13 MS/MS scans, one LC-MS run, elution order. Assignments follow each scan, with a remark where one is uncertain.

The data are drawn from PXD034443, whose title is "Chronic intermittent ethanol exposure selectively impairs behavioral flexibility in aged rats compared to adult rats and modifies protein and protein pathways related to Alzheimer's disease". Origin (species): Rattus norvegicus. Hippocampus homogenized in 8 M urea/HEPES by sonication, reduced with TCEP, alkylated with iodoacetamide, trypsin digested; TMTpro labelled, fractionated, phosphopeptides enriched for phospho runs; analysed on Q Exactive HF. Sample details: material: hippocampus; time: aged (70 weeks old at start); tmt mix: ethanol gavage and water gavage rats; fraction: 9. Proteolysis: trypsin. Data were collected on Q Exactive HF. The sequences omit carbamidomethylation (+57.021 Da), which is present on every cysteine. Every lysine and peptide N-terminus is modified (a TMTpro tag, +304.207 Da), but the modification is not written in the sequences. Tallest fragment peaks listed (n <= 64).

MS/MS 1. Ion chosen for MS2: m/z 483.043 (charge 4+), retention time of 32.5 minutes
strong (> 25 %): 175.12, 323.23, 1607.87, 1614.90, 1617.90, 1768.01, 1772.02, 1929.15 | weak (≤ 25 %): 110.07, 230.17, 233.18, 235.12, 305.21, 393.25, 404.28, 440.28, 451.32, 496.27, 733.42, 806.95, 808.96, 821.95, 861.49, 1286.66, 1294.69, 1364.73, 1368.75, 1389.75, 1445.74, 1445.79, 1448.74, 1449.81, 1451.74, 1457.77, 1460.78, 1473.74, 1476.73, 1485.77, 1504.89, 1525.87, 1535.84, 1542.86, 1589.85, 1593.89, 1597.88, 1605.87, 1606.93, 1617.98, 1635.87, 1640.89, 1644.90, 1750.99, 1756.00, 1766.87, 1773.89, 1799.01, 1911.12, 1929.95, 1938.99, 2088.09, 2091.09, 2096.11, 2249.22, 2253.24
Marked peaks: nothing assigned
Interpretation: no confident match
Observed mass: 1928.143 Da

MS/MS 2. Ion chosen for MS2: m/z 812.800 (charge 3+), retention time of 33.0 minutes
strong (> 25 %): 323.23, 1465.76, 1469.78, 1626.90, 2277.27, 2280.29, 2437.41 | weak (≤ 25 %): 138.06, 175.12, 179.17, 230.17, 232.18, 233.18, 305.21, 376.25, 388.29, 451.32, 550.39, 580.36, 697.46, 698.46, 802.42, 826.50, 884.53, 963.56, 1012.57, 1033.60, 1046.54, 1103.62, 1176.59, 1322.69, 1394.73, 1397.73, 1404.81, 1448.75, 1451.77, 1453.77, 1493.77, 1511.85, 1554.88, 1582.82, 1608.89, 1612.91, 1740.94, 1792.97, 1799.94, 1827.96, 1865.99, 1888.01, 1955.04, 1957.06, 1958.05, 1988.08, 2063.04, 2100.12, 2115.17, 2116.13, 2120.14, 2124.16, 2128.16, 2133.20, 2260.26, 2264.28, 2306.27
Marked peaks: nothing assigned
Interpretation: no reliable match
Observed mass: 2435.378 Da

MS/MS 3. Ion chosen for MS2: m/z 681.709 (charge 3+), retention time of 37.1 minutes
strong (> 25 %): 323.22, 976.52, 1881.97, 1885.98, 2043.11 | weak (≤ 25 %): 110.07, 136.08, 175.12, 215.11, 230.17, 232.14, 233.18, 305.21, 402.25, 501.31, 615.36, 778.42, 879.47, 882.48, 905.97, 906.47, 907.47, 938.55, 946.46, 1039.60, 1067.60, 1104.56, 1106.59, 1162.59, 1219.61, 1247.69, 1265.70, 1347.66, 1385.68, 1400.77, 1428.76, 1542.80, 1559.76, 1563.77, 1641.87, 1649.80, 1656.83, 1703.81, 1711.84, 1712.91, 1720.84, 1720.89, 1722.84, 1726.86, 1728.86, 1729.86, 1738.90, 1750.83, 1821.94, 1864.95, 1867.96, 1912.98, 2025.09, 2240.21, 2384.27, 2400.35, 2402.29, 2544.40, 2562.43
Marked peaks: nothing assigned
Interpretation: no reliable match
Observed mass: 2042.105 Da

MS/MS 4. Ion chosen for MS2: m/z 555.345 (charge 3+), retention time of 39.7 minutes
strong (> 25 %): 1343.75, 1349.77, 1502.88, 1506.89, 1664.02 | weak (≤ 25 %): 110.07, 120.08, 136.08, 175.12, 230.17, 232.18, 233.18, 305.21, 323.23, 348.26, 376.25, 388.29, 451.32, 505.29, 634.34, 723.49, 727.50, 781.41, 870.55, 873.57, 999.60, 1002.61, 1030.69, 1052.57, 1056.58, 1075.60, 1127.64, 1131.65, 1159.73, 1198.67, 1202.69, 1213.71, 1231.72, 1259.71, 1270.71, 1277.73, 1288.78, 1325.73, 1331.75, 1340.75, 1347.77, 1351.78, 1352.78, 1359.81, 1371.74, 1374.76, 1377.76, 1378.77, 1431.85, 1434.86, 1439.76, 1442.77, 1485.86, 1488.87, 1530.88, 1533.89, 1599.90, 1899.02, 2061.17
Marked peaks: nothing assigned
Interpretation: unknown
Observed mass: 1663.013 Da

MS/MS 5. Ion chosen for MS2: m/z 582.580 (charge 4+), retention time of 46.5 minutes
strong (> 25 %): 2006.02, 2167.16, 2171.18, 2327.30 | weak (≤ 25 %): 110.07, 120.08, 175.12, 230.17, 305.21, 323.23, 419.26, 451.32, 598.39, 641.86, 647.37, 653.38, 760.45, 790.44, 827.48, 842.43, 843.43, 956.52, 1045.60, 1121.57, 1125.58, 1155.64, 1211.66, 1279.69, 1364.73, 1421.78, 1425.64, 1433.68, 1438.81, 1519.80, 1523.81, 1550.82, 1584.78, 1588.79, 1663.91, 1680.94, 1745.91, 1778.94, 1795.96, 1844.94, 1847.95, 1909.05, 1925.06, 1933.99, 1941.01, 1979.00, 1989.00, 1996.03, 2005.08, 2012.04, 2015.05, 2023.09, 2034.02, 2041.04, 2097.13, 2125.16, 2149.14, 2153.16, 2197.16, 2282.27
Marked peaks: nothing assigned
Interpretation: no confident match
Observed mass: 2326.291 Da

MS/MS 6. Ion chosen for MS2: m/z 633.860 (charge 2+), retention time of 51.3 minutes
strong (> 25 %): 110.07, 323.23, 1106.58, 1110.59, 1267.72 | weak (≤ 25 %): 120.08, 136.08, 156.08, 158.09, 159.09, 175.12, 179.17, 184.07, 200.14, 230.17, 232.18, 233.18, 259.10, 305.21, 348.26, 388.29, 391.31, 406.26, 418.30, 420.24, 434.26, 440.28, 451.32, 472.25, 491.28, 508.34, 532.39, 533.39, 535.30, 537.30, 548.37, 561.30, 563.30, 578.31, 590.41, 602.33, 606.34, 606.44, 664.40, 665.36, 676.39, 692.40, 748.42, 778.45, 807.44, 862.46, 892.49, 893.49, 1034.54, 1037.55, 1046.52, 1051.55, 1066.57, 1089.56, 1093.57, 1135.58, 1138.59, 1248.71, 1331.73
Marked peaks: 158.09 = y(1)-17 | 175.12 = y(1) | 305.21 = intact tag | 406.26 = b(1) | 472.25 = y(4)-17 | 537.30 = b(2) | 665.36 = b(3) | 778.45 = b(4) | 892.49 = b(5)
Interpretation: TMQLNLSR
Certainty: probable
Backbone bonds with an ion: 6 of 7; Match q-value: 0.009; Observed mass: 1265.705 Da

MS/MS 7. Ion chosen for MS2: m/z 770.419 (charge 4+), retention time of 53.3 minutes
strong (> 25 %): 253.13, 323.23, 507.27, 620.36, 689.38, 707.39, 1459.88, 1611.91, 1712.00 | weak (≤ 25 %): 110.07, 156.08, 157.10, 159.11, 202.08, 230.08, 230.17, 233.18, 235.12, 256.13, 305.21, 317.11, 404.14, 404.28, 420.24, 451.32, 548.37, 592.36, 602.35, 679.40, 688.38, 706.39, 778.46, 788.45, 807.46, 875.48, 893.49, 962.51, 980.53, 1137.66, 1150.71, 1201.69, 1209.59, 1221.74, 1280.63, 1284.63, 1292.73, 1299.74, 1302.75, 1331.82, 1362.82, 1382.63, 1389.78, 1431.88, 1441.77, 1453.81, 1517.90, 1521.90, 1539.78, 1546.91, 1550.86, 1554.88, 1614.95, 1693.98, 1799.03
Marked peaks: nothing assigned
Interpretation: unknown
Observed mass: 3077.647 Da

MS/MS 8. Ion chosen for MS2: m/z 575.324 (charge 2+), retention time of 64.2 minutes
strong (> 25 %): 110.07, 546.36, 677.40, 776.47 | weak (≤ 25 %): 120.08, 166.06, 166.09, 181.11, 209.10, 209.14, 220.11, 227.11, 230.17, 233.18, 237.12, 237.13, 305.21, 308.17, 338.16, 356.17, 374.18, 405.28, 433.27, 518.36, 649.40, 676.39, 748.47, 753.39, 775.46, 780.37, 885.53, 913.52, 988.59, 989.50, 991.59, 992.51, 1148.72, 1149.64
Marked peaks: nothing assigned
Interpretation: no reliable match
Observed mass: 1148.633 Da

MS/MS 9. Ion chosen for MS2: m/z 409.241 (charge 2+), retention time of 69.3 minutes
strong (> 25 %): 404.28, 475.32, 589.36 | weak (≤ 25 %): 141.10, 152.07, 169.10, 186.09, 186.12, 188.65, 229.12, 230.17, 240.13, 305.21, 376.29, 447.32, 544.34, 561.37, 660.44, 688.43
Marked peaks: nothing assigned
Interpretation: unidentified
Observed mass: 816.467 Da

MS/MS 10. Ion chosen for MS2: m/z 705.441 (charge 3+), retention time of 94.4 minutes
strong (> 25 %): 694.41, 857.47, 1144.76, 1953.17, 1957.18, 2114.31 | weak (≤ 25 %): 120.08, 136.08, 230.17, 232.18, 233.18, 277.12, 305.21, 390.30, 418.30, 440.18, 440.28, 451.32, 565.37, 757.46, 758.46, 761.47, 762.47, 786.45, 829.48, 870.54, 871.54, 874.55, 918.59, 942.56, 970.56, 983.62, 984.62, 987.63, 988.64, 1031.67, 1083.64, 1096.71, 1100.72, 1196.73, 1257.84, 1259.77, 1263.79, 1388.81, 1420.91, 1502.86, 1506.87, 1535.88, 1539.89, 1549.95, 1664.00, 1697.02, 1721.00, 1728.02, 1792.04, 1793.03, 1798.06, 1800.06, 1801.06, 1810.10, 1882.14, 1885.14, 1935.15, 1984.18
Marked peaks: nothing assigned
Interpretation: none found
Observed mass: 2113.301 Da

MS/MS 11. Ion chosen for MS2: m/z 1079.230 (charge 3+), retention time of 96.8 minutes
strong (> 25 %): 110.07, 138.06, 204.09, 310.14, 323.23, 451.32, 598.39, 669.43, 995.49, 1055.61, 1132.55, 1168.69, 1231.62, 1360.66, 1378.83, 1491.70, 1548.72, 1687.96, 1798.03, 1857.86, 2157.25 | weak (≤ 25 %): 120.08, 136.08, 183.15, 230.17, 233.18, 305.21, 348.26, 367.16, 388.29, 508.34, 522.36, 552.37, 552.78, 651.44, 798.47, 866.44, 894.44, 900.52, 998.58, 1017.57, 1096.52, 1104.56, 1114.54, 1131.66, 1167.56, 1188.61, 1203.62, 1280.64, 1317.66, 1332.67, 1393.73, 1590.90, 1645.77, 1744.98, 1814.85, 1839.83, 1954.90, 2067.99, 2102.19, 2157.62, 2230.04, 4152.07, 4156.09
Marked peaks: nothing assigned
Interpretation: unknown
Observed mass: 3234.668 Da

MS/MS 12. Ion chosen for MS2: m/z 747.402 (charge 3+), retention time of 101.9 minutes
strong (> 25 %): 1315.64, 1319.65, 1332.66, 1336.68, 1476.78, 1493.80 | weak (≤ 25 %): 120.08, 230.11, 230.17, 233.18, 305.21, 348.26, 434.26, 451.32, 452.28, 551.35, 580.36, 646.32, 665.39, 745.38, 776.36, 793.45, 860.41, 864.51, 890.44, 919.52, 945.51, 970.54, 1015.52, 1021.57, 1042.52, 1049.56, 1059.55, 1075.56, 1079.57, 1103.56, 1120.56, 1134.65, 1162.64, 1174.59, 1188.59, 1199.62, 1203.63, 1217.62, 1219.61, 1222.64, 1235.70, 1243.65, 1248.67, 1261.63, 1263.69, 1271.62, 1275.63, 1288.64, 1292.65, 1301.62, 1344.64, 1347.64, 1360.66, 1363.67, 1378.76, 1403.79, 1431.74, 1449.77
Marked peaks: 120.08 = Imm-F | 305.21 = intact tag | 452.28 = b(1) | 551.35 = b(2) | 646.32 = y(6) | 665.39 = b(3) | 745.38 = y(7) | 793.45 = b(4) | 860.41 = y(8) | 1120.56 = y(10)
Interpretation: FVNQIVDFLDVSPEGTR
Certainty: possible
Observed mass: 2239.184 Da

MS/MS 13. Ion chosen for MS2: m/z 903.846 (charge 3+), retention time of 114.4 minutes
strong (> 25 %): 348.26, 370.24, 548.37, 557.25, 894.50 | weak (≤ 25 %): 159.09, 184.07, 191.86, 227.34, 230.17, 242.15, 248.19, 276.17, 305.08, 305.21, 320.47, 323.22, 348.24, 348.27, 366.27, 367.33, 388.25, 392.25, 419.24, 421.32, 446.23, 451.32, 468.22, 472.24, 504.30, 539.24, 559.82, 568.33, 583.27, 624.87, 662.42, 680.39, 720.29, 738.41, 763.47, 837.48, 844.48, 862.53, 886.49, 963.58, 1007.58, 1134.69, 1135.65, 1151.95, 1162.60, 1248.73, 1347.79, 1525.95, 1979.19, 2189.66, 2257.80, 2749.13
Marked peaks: nothing assigned
Interpretation: none found
Observed mass: 2708.516 Da